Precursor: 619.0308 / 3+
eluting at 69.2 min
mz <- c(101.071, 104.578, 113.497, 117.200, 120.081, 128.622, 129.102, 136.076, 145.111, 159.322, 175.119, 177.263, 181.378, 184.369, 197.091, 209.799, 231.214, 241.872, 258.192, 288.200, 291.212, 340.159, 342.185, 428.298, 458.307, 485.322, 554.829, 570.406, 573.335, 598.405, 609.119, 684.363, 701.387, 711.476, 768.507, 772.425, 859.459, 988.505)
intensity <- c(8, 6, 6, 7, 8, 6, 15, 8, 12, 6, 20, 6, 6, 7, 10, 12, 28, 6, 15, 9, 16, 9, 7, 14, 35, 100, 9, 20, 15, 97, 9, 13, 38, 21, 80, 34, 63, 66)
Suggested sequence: [iTRAQ4plex]-LVAGLLGVESAQDAVIR (confidence 99%)
Precursor error: +0.5 ppm; Share of listed intensity explained: 78%; Cleavages seen: 14 of 16; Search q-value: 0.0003; Observed mass: 1854.071 Da
Ion assignments: imm. Q at 101.071; intact tag at 145.111; y1 at 175.119; b1 at 258.192; y2 at 288.200; b3 at 428.298; y4 at 458.307; b4 at 485.322; a5 at 570.406; y5 at 573.335; b5 at 598.405; y6-NH3 at 684.363; y6 at 701.387; b6 at 711.476; b7 at 768.507; y7 at 772.425; y8 at 859.459; y9 at 988.505

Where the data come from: Species in the dataset: Triticum aestivum and Triticum turgidum subsp. durum. The sample: material: wholemeal flour (grain); extract: total extractable protein (50% 1-propanol, Tris-HCl, DTT), tryptic peptides; itraq mix: control cultivar (114, 116) and ATI-silenced line (115, 117). Proteins were digested with trypsin. The measurements were made on Q Exactive HF.